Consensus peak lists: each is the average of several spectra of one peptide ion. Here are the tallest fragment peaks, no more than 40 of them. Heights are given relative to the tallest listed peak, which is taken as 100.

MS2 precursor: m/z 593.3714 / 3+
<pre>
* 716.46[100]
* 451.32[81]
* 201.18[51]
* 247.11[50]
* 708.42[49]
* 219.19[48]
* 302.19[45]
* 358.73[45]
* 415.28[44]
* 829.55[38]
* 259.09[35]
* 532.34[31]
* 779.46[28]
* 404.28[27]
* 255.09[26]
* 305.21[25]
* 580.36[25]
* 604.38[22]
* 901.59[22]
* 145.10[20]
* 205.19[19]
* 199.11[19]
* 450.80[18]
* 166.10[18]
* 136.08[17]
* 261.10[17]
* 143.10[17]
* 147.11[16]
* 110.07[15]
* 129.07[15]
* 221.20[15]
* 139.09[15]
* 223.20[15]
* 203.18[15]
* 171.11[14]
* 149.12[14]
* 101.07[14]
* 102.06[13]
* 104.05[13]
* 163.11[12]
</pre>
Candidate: (itraq8)-QVAILAVAGAEK(itraq8) - 98%
Modifications: an iTRAQ 8-plex tag on the N-terminus and an iTRAQ 8-plex tag on K12; Chemical formula: C66[13C]14H140N20[15N]2O22; Calculated monoisotopic mass: 1777.0923 Da; Source protein: ATP synthase subunit b (atpF, P0ABA0); Residues: 123-134; Protein's organism: Escherichia coli
Assignments: {"716.46": "b4", "451.32": "y1", "708.42": "y4", "829.55": "b5", "532.34": "b2", "779.46": "y5", "305.21": "intact tag", "580.36": "y2", "101.07": "imm. Q", "102.06": "imm. E"}

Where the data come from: Sample from Escherichia coli. Peptide fragmentation: HCD.